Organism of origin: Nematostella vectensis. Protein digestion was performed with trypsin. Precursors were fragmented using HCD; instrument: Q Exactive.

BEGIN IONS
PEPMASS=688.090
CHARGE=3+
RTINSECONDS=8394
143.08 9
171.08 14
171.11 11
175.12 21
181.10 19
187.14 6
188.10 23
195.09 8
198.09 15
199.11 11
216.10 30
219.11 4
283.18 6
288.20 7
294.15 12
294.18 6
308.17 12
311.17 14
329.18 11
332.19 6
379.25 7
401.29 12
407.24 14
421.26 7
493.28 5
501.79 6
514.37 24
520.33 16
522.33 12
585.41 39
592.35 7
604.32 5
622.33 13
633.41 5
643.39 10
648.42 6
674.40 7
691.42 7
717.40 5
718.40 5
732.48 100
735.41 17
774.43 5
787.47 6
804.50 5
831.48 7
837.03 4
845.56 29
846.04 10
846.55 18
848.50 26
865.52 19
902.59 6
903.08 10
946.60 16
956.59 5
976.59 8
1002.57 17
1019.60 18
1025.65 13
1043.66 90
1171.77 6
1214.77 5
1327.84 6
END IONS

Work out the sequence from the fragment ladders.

Precursor m/z 688.090 at 3+ works out to 2061.248 Da neutral mass.

In the y series, reading runs from the C-terminus and begins at water plus a proton (19.018):
y1 175.12: +156.10 = R
y2 288.20: +113.08 = L/I
y3 401.29: +113.09 = L/I
y4 514.37: +113.08 = L/I
y5 585.41: +71.04 = A
y6 732.48: +147.07 = F
y7 845.56: +113.08 = L/I
y8 946.60: +101.04 = T
y9 1043.66: +97.06 = P
y10 1214.77: +171.11 = K(+43.01)
y11 1327.84: +113.07 = L/I
Intact peptide (MH+) less the final y ion: 734.42 = residues not identified by this step

We read the b series from the N-terminus, starting from a proton (1.007):
b2 216.10: +215.09 = a gap consistent with N + T, or Q + S
b3 329.18: +113.08 = L/I
b(n) 622.33: +293.15 = a gap consistent with H + R
b(n) 735.41: +113.08 = L/I
b(n) 848.50: +113.09 = L/I
b(n) 1019.60: +171.10 = K(+43.01)

From these steps alone: [215.09 Da]L[293.15 Da]LLK[+43.0058]PTLFALLLR. I and L are not distinguished.

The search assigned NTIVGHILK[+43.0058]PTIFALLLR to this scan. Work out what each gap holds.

Gap 215.09 -> NT (215.091)
Gap 293.15 -> VGH (293.149)
The peptide's calculated mass is 2061.246 Da.

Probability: 0.90
Peak identities:
171.11,int PT-CO
175.12,y1
181.10,int PT-H2O
188.10,a2
195.09,int GH
198.09,b2-H2O
199.11,int PT
216.10,b2
219.11,int FA
288.20,y2
294.15,int VGH
308.17,int GHI
311.17,b3-H2O
329.18,b3
332.19,int IFA
401.29,y3
407.24,int IVGH
421.26,int GHIL
501.79,b9-NH3++
514.37,y4
522.33,y9++
585.41,y5
604.32,b6-H2O
622.33,b6
717.40,b7-H2O
732.48,y6
735.41,b7
845.56,y7
848.50,b8
946.60,y8
1002.57,b9-NH3
1019.60,b9
1025.65,y9-H2O
1043.66,y9
1214.77,y10
1327.84,y11